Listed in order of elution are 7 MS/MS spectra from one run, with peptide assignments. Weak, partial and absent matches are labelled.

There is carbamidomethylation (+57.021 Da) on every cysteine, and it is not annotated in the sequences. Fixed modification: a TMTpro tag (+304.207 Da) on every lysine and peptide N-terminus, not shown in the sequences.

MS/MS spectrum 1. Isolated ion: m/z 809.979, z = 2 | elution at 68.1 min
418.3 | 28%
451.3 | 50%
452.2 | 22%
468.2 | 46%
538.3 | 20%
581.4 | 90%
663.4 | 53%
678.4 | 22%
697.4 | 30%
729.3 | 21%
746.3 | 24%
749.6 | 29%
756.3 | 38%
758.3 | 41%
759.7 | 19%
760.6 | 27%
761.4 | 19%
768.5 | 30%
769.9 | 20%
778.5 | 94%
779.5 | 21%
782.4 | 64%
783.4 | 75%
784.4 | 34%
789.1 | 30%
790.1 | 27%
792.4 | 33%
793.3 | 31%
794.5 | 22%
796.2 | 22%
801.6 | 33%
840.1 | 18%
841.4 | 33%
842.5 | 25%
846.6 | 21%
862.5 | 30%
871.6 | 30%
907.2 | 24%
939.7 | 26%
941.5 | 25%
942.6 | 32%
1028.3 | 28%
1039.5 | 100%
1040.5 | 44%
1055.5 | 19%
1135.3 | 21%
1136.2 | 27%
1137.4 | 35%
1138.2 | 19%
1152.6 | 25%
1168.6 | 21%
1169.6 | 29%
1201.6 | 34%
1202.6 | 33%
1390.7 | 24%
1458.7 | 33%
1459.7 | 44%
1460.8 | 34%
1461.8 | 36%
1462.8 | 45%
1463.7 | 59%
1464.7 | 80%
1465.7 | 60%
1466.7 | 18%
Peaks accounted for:
* 451.3 = y1
* 678.4 = y3
* 841.4 = y4
* 1201.6 = y7
* 418.3 = b1
* 778.5 = b4
* 941.5 = b5
* 1055.5 = b6
* 1168.6 = b7
* 779.5 = b4 13C
ID: ICSIYNLK (55%)

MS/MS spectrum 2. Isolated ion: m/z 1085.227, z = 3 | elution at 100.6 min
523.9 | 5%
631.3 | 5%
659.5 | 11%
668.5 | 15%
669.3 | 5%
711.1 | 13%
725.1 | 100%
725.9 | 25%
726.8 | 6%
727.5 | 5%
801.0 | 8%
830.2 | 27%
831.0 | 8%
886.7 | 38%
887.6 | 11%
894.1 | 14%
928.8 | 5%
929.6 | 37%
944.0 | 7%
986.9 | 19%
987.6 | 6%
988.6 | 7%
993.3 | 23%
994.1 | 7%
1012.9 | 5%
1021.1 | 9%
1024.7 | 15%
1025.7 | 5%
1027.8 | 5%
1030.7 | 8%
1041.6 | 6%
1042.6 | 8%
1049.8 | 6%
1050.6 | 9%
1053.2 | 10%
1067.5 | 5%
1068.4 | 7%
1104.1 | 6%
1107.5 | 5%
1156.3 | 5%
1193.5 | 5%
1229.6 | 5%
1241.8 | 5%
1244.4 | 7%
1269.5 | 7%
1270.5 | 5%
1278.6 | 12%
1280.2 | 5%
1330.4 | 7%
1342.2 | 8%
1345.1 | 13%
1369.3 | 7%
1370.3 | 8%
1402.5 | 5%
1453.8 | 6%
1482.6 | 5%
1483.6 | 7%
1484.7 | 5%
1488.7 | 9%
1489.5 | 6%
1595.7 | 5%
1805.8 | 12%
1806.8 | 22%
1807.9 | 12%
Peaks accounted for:
* 1269.5 = y12
* 1482.6 = y14
* 1595.7 = y15
* 1805.8 = y17
* 523.9 = b7^2
* 1278.6 = b9
* 668.5 = b10^2
* 725.1 = b11^2
* 830.2 = b13^2
* 886.7 = b14^2
* 993.3 = b16^2
* 1107.5 = b18^2
* 1244.4 = b20^2
* 1330.4 = b22^2
* 1402.5 = b24^2
* 1488.7 = b26^2
* 1270.5 = y12 13C
ID: AIYHSLGMTGIPIINVNNNCATGSTALF (99%)
Modified residues: only the fixed ones; Backbone bonds with an ion: 12 of 27; Source protein: Sterol carrier protein 2 (SCP2, P22307); Protein positions: 75-102

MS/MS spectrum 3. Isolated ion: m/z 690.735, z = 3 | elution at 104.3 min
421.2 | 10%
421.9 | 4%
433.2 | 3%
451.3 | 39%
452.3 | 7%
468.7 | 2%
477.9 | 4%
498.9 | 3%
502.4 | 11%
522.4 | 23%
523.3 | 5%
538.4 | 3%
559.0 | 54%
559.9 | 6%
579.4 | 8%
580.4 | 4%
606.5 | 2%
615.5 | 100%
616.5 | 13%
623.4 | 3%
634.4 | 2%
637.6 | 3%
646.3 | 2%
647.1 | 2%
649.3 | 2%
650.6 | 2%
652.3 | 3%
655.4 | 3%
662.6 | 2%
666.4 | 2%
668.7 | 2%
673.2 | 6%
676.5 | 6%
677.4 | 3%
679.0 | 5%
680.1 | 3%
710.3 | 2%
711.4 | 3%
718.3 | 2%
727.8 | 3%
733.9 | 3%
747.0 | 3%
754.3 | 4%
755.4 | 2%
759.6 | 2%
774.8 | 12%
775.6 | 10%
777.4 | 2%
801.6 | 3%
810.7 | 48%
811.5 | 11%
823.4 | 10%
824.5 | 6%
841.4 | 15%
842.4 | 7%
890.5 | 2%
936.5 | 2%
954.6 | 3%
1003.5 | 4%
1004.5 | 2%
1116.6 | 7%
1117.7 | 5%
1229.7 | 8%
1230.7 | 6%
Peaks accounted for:
* 451.3 = y1
* 522.4 = y2
* 579.4 = y3
* 841.4 = y5
* 421.2 = y5^2
* 954.6 = y6
* 477.9 = y6^2
* 890.5 = b5
* 1003.5 = b6
* 502.4 = b6^2
* 1116.6 = b7
* 559.0 = b7^2
* 1229.7 = b8
* 615.5 = b8^2
* 774.8 = b11^2
* 810.7 = b12^2
* 823.4 = y5-H2O
* 452.3 = y1 13C
* 523.3 = y2 13C
* 580.4 = y3 13C
* 842.4 = y5 13C
* 1004.5 = b6 13C
* 1117.7 = b7 13C
* 1230.7 = b8 13C
ID: WDLGNLLLFN[Deamidated]GAK (95%)
Modified residues: deamidation on N10; Backbone bonds with an ion: 7 of 12; Source protein: Lysosomal-trafficking regulator (LYST, Q99698); Protein positions: 1665-1677

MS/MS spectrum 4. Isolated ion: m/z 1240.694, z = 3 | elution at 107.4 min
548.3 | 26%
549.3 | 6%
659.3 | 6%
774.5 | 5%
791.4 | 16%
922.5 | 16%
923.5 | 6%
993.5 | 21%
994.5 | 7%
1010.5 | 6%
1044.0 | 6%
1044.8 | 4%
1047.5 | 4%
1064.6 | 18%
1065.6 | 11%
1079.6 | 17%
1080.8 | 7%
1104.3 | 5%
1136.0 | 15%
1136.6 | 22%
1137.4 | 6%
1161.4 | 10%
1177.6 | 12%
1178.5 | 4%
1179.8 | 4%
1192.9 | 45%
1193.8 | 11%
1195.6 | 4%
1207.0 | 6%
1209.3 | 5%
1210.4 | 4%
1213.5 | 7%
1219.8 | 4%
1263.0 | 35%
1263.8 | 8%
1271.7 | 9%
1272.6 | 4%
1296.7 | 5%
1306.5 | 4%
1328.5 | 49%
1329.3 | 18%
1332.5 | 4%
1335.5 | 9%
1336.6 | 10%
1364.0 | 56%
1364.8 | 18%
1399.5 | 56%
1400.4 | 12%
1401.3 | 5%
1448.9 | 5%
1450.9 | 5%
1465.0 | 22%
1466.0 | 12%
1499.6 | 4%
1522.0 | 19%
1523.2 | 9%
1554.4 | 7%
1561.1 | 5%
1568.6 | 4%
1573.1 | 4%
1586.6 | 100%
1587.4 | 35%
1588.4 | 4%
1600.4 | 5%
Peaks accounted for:
* 548.3 = y2
* 791.4 = y4
* 922.5 = y5
* 993.5 = y6
* 1064.6 = y7
* 1177.6 = y8
* 1448.9 = y11
* 1010.5 = b4
* 1044.0 = b14^2
* 1079.6 = b15^2
* 1192.9 = b17^2
* 1271.7 = b19^2
* 1328.5 = b20^2
* 1364.0 = b21^2
* 1399.5 = b22^2
* 1465.0 = b23^2
* 1522.0 = b24^2
* 1586.6 = b25^2
* 659.3 = y3-H2O
* 774.5 = y4-NH3
* 1047.5 = y7-NH3
* 1263.0 = b19-H2O^2
* 1136.6 = y18^2 or b16^2
* 549.3 = y2 13C
* 923.5 = y5 13C
* 994.5 = y6 13C
* 1065.6 = y7 13C
* 1178.5 = y8 13C
ID: SGEKPLLGGSLM[Oxidation]EYAILSAIAAMNEPK with an M+1 precursor (99%)
Modified residues: oxidation on M12; Backbone bonds with an ion: 12 of 26; Source protein: Heterochromatin protein 1-binding protein 3 (HP1BP3, Q5SSJ5); Protein positions: 331-357

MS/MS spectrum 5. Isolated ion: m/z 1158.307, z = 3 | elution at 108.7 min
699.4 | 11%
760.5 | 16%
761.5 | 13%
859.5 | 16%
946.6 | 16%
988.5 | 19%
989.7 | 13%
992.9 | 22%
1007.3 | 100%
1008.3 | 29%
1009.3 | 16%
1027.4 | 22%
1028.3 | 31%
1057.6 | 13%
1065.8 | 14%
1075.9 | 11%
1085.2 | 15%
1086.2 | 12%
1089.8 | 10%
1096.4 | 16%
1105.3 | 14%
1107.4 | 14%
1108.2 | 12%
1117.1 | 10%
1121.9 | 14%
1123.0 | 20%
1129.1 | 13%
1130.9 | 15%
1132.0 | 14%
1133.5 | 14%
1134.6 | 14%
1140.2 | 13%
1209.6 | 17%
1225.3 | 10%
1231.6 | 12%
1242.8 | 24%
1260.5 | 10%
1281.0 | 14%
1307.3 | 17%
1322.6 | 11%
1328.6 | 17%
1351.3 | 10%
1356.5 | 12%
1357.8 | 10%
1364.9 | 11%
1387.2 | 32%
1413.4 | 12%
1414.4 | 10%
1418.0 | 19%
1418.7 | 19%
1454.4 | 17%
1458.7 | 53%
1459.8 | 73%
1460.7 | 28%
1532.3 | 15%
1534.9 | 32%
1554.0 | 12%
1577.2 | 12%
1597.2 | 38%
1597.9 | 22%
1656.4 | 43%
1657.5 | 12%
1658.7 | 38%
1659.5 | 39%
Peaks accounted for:
* 699.4 = y7
* 1133.5 = y11
* 1458.7 = y14
* 1085.2 = y17^2
* 1356.5 = y21^2
* 760.5 = b4
* 859.5 = b5
* 988.5 = b6
* 1007.3 = b11^2
* 1105.3 = b13^2
* 1387.2 = b18^2
ID: VGWLVEWQDYKPVEYTAVSVLAGPR with an M+2 precursor (60%); else VGWLVEWQ[Deamidated]DYKPVEYTAVSVLAGPR with an M+1 precursor (30%)
Either deamidation, or the instrument picked a heavier isotope.
Source protein: ADP-ribose pyrophosphatase, mitochondrial (NUDT9, Q9BW91); Protein positions: 85-109

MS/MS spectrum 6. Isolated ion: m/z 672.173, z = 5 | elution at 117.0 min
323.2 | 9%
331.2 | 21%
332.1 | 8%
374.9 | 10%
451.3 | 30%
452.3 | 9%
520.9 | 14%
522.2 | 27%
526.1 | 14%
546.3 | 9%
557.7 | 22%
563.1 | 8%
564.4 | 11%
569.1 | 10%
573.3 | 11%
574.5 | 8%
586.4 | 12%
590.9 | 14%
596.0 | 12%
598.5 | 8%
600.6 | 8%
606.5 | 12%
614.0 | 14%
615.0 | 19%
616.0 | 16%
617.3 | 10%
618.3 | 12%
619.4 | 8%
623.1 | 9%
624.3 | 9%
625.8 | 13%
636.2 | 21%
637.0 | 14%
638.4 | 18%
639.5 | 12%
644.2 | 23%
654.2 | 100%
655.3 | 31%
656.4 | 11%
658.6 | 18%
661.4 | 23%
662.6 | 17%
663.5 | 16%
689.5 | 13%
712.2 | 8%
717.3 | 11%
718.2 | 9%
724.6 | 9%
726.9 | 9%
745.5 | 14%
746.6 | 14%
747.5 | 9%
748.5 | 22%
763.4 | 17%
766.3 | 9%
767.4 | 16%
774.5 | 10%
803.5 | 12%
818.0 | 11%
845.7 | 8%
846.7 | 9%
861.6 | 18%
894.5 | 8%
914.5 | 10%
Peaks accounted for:
* 451.3 = y1
* 564.4 = y2
* 661.4 = y3
* 748.5 = y4
* 618.3 = b3
* 689.5 = b4
* 746.6 = b5
* 803.5 = b6
* 774.5 = b13^2
* 818.0 = b14^2
* 861.6 = y5 or y13^2
* 452.3 = y1 13C
* 747.5 = b5 13C
ID: LEAAGGPSALNFDSPSSLFESLISPIK with an M+1 precursor (90%)
Modified residues: only the fixed ones; Backbone bonds with an ion: 10 of 26; Source protein: Ribosomal oxygenase 2 (RIOX2, Q8IUF8); Protein positions: 24-50

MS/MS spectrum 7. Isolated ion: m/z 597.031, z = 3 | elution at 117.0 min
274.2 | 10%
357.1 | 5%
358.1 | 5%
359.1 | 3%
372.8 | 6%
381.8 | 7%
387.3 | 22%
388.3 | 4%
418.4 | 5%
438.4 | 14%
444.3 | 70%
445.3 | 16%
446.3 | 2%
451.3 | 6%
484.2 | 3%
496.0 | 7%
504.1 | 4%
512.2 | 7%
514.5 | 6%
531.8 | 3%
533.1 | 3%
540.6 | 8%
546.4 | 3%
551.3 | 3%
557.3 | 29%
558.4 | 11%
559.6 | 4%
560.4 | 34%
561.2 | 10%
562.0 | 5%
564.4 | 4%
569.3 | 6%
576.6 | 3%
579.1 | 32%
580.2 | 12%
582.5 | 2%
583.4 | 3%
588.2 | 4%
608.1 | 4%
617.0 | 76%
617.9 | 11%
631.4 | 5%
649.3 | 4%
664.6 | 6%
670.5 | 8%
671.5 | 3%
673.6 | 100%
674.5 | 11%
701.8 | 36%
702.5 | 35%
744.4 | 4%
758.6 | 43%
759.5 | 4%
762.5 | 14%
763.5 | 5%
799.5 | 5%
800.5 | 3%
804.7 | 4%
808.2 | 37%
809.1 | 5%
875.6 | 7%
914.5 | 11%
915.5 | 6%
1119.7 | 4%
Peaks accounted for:
* 274.2 = y2
* 387.3 = y3
* 444.3 = y4
* 557.3 = y5
* 670.5 = y6
* 799.5 = y7
* 914.5 = y8
* 514.5 = y9^2
* 418.4 = b1
* 649.3 = b4
* 762.5 = b5
* 875.6 = b6
* 438.4 = b6^2
* 1119.7 = b8
* 560.4 = b8^2
* 617.0 = b9^2
* 673.6 = b10^2
* 701.8 = b11^2
* 758.6 = b12^2
* 808.2 = b13^2
* 631.4 = b4-H2O
* 744.4 = b5-H2O
* 551.3 = b8-H2O^2
* 388.3 = y3 13C
* 445.3 = y4 13C
* 558.4 = y5 13C
* 671.5 = y6 13C
* 763.5 = b5 13C
* 800.5 = y7 13C
* 915.5 = y8 13C
ID: ISGSILN[Deamidated]ELIGLVR (98%)
Modified residues: deamidation on N7; Backbone bonds with an ion: 11 of 13; Source protein: Cullin-associated NEDD8-dissociated protein 1 (CAND1, Q86VP6); Protein positions: 730-743

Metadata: The biological source of the sample is Homo sapiens. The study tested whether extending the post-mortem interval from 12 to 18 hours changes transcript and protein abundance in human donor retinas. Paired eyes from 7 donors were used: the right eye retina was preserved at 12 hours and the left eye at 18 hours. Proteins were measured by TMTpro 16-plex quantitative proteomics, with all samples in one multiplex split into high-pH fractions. Conditions of this sample: material: retina (macular punch inferior to fovea); mixed in multiplex: post-mortem interval 12 h and 18 h, 7 donors; fraction: high pH fraction 35% acetonitrile. The peptides result from digestion with trypsin. Acquisition details: instrument Orbitrap Eclipse, fragmentation CID. Fragments were measured at unit resolution, so match them within 0.5 m/z.